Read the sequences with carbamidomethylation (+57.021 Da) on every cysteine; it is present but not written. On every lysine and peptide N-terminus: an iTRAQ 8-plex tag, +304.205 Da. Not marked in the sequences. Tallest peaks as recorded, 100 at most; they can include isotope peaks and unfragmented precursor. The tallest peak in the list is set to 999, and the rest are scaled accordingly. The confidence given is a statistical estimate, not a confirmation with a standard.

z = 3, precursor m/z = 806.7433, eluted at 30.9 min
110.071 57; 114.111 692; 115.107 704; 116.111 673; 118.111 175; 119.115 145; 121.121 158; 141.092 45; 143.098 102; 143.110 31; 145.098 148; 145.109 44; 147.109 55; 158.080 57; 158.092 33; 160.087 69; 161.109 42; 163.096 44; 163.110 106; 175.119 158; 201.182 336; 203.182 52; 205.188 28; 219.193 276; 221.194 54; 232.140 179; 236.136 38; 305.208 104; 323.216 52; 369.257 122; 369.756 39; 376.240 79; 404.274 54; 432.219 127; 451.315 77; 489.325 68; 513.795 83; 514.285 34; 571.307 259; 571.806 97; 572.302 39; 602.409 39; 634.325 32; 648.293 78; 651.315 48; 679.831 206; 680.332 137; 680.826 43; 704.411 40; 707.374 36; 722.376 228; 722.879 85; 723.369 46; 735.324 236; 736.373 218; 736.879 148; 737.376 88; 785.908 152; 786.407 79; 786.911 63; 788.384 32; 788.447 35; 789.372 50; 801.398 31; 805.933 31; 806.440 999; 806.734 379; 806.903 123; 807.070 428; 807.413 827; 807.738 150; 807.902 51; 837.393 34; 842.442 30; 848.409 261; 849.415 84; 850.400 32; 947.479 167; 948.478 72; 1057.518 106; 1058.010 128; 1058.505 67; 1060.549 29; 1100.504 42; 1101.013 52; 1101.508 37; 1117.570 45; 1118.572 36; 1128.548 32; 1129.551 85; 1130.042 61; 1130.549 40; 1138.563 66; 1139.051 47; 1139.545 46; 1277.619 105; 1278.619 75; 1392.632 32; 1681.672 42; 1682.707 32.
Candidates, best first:
* KCEDCGLVLSSEAEGR - 99%
Chemical formula: C85[13C]14H168N28[15N]2O35S2; Monoisotopic mass: 2417.2140 Da; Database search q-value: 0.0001; Taxon: Penaeus vannamei; Observed mass: 2417.208 Da; Peptide ends: one end was not made by the enzyme; Order taken from the database: C2-E3, S11-E12, A13-E14
Matched peaks: 175.119 -> y1 | 232.140 -> y2 | 432.219 -> y4 | 648.293 -> y6 | 735.324 -> y7 | 848.409 -> y8 | 947.479 -> y9 | 1060.549 -> y10 | 1117.570 -> y11 | 1277.619 -> y12 | 1392.632 -> y13 | 369.257 -> b1²⁺ | 513.795 -> b3²⁺ | 571.307 -> b4²⁺ | 651.315 -> b5²⁺ | 679.831 -> b6²⁺ | 736.373 -> b7²⁺ | 785.908 -> b8²⁺ | 842.442 -> b9²⁺ | 158.092 -> y1-NH3 | 305.208 -> whole tag | 114.111 -> tag reporter | 115.107 -> tag reporter | 116.111 -> tag reporter | 118.111 -> tag reporter | 119.115 -> tag reporter | 121.121 -> tag reporter | 369.756 -> b1²⁺ M+1 | 571.806 -> b4²⁺ M+1 | 680.332 -> b6²⁺ M+1 | 736.879 -> b7²⁺ M+1 | 737.376 -> b7²⁺ M+2 | 786.407 -> b8²⁺ M+1 | 786.911 -> b8²⁺ M+2 | 849.415 -> y8 M+1 | 948.478 -> y9 M+1 | 1118.572 -> y11 M+1 | 1278.619 -> y12 M+1

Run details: Organism(s): Penaeus vannamei. Sample details: material: hepatopancreas; treatment: white spot syndrome virus infection; time: 12 h post infection. Proteins were digested with trypsin. Note that the instrument was Q Exactive HF.